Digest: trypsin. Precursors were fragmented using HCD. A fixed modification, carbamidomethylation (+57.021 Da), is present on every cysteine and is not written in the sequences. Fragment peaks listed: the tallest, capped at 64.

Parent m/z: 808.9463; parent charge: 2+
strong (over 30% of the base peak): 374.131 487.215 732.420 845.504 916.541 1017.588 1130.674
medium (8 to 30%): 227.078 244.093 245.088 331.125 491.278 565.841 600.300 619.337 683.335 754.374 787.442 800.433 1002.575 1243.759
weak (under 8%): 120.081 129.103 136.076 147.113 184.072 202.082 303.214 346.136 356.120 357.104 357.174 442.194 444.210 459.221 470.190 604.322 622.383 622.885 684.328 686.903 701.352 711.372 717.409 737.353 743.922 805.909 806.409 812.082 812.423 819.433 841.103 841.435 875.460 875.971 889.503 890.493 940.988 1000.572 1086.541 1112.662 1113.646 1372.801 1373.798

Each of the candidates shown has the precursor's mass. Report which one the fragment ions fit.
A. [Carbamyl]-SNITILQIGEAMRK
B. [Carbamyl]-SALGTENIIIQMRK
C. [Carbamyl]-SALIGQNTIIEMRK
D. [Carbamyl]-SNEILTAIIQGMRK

Answer D: [Carbamyl]-SNEILTAIIQGMRK. Matched b and y ions per candidate: 7 for A, 4 for B, 4 for C and 20 for D.

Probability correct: 99%
Peak labels:
129.10 → y1-H2O+
147.11 → y1+
227.08 → b2-H2O+
244.09 → internal NE
245.09 → b2+
303.21 → y2+
346.14 → a3+
356.12 → b3-H2O+
357.10 → b3-NH3+
357.17 → internal NEI
374.13 → b3+
459.22 → a4+
470.19 → b4-NH3+
487.22 → b4+
491.28 → y4+
565.84 → y10++
600.30 → b5+
619.34 → y5+
622.38 → y11++
622.89 → y11++ isotope
683.34 → b6-H2O+
686.90 → y12++
701.35 → b6+
732.42 → y6+
743.92 → y13++
754.37 → b7-H2O+
800.43 → parent-NH3++
845.50 → y7+
916.54 → y8+
1000.57 → y9-NH3+
1017.59 → y9+
1112.66 → y10-H2O+
1113.65 → y10-NH3+
1130.67 → y10+
1243.76 → y11+
1372.80 → y12+
1373.80 → y12+ isotope